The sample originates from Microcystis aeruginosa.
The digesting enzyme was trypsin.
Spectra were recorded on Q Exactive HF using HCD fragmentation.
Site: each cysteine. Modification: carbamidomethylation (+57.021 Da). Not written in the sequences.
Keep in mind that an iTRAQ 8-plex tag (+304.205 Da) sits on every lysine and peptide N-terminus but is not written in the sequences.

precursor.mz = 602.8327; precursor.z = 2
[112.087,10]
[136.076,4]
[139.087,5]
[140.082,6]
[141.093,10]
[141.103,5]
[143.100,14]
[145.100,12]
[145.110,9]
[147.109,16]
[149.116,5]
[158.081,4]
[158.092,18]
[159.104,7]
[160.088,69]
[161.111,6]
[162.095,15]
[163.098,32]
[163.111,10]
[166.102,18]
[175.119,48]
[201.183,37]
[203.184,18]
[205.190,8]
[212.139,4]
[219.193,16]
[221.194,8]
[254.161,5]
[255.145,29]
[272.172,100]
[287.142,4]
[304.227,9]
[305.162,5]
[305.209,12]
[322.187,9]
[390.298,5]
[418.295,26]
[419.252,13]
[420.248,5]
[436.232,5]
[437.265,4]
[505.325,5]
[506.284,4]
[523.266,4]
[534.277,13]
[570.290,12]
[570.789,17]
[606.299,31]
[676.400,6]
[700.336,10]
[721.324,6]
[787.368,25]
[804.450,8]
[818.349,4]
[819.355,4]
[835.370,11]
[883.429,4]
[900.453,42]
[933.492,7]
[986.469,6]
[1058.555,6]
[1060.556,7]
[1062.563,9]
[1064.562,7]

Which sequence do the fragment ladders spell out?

At charge 2+, a precursor m/z of 602.8327 gives a neutral mass of 1203.651 Da.

Take water plus a proton (19.018) as the start and read the y series from the C-terminus:
y1 175.119: +156.101 = R
y2 272.172: +97.053 = P
y 700.336: +428.164 = a stretch that the mass alone does not identify
y 787.368: +87.032 = S
MH+ - last y ion: 417.29 = L/I with the terminal +304.21

b-ion series, N-terminus onward, starting at 1.007 (a proton):
b1 418.295: +417.288 = L/I with the terminal +304.21
b2 505.325: +87.030 = S
b 804.450: +299.125 = a stretch that the mass alone does not identify
b 933.492: +129.042 = E
What remains between the final b ion and the whole peptide (MH+, less water)? 253.16 = possibly P + R (order not shown)

Sequence with mass gaps: LS{299.125}EPR. Leu and Ile weigh the same, so both are written L.

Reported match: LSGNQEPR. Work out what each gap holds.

299.125 = GNQ (calculated 299.123)
Total: 1203.651 Da calculated, 1203.651 Da from the precursor.

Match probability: 99%
Explained peaks:
imm. R-17	112.087
y1-17	158.092
y1	175.119
y2-18	254.161
y2-17	255.145
y2	272.172
a1	390.298
b1	418.295
b2	505.325
y6	700.336
y7	787.368
b5	804.450
b6	933.492